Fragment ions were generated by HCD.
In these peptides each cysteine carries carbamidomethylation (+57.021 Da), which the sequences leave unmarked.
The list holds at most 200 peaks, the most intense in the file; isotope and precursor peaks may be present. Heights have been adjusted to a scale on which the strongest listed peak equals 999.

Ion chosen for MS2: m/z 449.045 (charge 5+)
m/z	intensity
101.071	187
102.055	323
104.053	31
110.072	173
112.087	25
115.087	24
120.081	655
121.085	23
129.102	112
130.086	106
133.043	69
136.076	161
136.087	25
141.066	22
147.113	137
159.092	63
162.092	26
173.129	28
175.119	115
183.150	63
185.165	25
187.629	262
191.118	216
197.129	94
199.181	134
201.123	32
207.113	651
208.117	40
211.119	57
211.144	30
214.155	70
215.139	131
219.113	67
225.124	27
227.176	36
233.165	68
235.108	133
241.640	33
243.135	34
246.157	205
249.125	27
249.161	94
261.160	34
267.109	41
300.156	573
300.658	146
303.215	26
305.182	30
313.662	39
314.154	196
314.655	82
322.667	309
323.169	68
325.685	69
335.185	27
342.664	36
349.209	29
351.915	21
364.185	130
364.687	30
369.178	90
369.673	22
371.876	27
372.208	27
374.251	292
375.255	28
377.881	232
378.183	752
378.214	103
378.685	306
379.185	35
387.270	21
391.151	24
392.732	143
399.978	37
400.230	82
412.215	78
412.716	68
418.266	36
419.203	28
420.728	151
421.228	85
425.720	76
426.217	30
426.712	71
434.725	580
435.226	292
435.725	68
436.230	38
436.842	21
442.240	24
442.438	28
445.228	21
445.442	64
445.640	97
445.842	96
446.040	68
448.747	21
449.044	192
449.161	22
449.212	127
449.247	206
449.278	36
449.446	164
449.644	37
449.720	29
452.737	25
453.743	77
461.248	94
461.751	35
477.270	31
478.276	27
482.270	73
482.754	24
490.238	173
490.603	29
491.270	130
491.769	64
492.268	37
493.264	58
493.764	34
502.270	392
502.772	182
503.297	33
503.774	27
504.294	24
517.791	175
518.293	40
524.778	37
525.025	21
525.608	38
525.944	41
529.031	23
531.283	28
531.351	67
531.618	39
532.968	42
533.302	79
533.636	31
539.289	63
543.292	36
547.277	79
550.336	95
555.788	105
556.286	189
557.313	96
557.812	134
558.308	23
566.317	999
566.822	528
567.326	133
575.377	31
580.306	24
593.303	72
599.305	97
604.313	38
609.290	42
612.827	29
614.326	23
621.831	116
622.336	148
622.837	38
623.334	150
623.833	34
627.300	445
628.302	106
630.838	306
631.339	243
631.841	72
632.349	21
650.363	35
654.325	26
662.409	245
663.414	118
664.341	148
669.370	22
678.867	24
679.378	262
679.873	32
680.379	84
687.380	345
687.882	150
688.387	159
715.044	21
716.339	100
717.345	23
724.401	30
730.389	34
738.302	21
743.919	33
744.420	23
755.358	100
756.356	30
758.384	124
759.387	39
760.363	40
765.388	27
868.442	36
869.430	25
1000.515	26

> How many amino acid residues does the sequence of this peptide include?
Length: 18 residues.

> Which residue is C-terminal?
K, that is, lysine.

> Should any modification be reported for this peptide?
No, nothing to report.

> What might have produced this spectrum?
AFRDHQLLEPIRDFEARK
P(correct): 99%

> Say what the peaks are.
101.071 -> immonium Q, 102.055 -> immonium E, 110.072 -> immonium H, 112.087 -> immonium R-NH3, 120.081 -> immonium F, 121.085 -> immonium F isotope, 129.102 -> y1-H2O+, 130.086 -> y1-NH3+, 147.113 -> y1+, 183.150 -> PI-CO internal, 187.629 -> y3++, 191.118 -> a2+, 199.181 -> LL-CO internal, 211.144 -> PI internal, 215.139 -> LE-CO internal, 219.113 -> b2+, 225.124 -> LE-H2O internal, 227.176 -> LL internal, 243.135 -> LE internal, 303.215 -> y2+, 314.154 -> b5++, 314.655 -> b5++ isotope, 325.685 -> y5++, 369.178 -> b6-H2O++, 369.673 -> b6-NH3++, 374.251 -> y3+, 375.255 -> y3+ isotope, 377.881 -> y9+++, 378.183 -> b6++, 378.214 -> y9+++ isotope, 378.685 -> b6++ isotope, 379.185 -> b6++ 2nd isotope, 419.203 -> FRD internal, 425.720 -> b7-H2O++, 426.217 -> b7-NH3++, 434.725 -> b7++, 435.226 -> b7++ isotope, 435.725 -> b7++ 2nd isotope, 436.230 -> b7++ 3rd isotope, 445.442 -> parent-H2O^5, 445.640 -> parent-NH3^5, 445.842 -> parent-NH3^5 isotope, 446.040 -> parent-NH3^5 2nd isotope, 449.044 -> parent^5, 449.247 -> parent^5 isotope, 449.446 -> parent^5 2nd isotope, 449.644 -> parent^5 3rd isotope, 452.737 -> y7-NH3++, 461.248 -> y7++, 461.751 -> y7++ isotope, 482.270 -> PIRD internal, 482.754 -> b8-NH3++, 490.238 -> b4+, 491.270 -> b8++, 491.769 -> b8++ isotope, 492.268 -> b8++ 2nd isotope, 503.297 -> y4+, 517.791 -> y8++, 518.293 -> y8++ isotope, 531.283 -> b13+++, 531.618 -> b13+++ isotope, 547.277 -> b9-NH3++, 555.788 -> b9++, 557.313 -> y9-H2O++, 566.317 -> y9++, 566.822 -> y9++ isotope, 567.326 -> y9++ 2nd isotope, 580.306 -> b14+++, 599.305 -> a5+, 604.313 -> b10++, 609.290 -> b5-H2O+, 621.831 -> y10-H2O++, 622.336 -> y10-H2O++ isotope, 622.837 -> y10-H2O++ 2nd isotope, 627.300 -> b5+, 628.302 -> b5+ isotope, 630.838 -> y10++, 631.339 -> y10++ isotope, 631.841 -> y10++ 2nd isotope, 650.363 -> y5+, 678.867 -> y11-NH3++, 687.380 -> y11++, 687.882 -> y11++ isotope, 688.387 -> y11++ 2nd isotope, 730.389 -> b12-NH3++, 743.919 -> y12++, 744.420 -> y12++ isotope, 755.358 -> b6+, 756.356 -> b6+ isotope, 758.384 -> PIRDFE internal, 759.387 -> PIRDFE internal isotope, 765.388 -> y6+, 868.442 -> b7+

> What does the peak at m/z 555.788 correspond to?
m/z 555.788 = b9++; the first 9 residues (AFRDHQLLE), charge 2+.

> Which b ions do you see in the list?
b2, b4, b5, b6, b7, b8, b9, b10, b13 and b14.